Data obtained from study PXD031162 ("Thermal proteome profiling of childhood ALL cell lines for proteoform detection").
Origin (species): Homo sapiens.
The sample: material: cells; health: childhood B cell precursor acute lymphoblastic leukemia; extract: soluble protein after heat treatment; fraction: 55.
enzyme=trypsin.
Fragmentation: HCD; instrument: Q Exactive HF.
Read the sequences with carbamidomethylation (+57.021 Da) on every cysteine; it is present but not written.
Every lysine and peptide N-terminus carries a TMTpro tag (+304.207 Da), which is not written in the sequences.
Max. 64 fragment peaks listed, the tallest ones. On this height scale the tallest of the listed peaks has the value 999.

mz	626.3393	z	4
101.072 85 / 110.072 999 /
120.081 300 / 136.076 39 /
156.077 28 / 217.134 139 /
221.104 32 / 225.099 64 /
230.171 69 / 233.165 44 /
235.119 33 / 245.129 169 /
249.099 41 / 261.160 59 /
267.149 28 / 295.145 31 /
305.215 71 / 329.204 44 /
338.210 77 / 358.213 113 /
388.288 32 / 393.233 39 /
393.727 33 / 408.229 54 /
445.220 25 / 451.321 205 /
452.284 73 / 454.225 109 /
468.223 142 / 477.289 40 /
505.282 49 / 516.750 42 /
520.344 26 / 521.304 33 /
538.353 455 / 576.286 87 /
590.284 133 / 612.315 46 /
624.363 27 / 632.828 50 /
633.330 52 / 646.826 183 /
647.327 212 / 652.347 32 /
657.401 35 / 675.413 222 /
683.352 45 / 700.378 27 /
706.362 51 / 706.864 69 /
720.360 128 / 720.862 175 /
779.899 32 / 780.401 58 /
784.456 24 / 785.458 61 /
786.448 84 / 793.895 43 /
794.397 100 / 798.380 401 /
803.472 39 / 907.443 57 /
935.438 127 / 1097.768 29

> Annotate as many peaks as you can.
451.32 y1 | 538.35 y2 | 675.41 y3 | 338.21 y3(2+) | 803.47 y4 | 784.46 y10(2+) | 452.28 b1 | 612.32 b2 | 683.35 b3 | 798.38 b4 | 935.44 b5 | 468.22 b5(2+) | 516.75 b6(2+) | 590.28 b7(2+) | 646.83 b8(2+) | 720.36 b9(2+) | 793.90 b10(2+) | 520.34 y2-H2O | 657.40 y3-H2O | 329.20 y3-H2O(2+) | 785.46 y4-H2O | 786.45 y4-NH3 | 393.23 y4-H2O(2+) | 393.73 y4-NH3(2+) | 907.44 a5 | 217.13 int PF-CO | 225.10 int HS | 233.17 int FL-CO | 235.12 int HP | 245.13 int PF | 261.16 int FL | 267.15 int FF-CO | 295.15 int FF | 358.21 int PFL | 408.23 int FLF | 505.28 int PFLF | 652.35 int PFLFF | 101.07 Imm-Q | 110.07 Imm-H | 120.08 Imm-F | 305.22 whole tag | 647.33 b8(2+)+i | 720.86 b9(2+)+i

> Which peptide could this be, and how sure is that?
1. FCADHPFLFFIQHSK, 99%

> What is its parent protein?
Serpin B6 (SERPINB6, P35237), residues 349 to 363.

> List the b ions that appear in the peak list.
b1, b2, b3, b4, b5, b6, b7, b8, b9 and b10.

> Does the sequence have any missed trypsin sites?
No missed sites.